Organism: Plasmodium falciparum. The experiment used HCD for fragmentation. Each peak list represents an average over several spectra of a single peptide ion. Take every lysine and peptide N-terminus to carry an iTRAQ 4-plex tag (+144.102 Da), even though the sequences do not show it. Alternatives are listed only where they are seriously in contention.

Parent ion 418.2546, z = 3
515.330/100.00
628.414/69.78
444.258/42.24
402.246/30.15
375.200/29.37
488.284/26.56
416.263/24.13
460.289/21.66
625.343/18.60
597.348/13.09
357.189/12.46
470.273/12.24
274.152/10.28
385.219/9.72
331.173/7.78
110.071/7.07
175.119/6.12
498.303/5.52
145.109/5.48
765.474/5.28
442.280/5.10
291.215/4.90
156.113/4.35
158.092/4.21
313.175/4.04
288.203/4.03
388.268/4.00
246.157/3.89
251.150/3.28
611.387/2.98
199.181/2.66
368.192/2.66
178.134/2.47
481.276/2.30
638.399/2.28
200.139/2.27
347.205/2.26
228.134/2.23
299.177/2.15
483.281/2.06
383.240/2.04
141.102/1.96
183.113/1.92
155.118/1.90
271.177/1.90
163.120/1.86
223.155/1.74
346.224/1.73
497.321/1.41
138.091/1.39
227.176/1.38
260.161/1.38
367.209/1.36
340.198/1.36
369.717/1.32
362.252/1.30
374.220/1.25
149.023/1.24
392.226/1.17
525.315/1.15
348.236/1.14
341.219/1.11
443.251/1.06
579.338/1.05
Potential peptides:
1. ETIHLLNIR (prob. 0.99)
Elemental formula: C53[13C]3H97N16[15N]O15
Bonds covered: 8 of 8
Protein's organism: Plasmodium falciparum
Stretches of unproven order: none
Assignments: 110.07 imm. H, 145.11 whole tag, 158.09 y1-NH3, 175.12 y1, 199.18 int(LL-CO), 200.14 int(LN-CO), 223.16 int(IH-CO), 227.18 int(LL), 228.13 int(LN), 246.16 a1, 251.15 int(IH), 271.18 y2-NH3, 274.15 b1, 288.20 y2, 313.18 b4²⁺, 341.22 int(LLN), 347.21 a2, 357.19 b2-H2O, 369.72 b5²⁺, 375.20 b2, 383.24 y6²⁺, 385.22 y3-NH3, 402.25 y3, 460.29 a3, 470.27 b3-H2O, 483.28 b7²⁺, 488.28 b3, 497.32 y4-H2O, 498.30 y4-NH3, 515.33 y4, 597.35 a4, 611.39 y5-NH3, 625.34 b4, 628.41 y5, 765.47 y6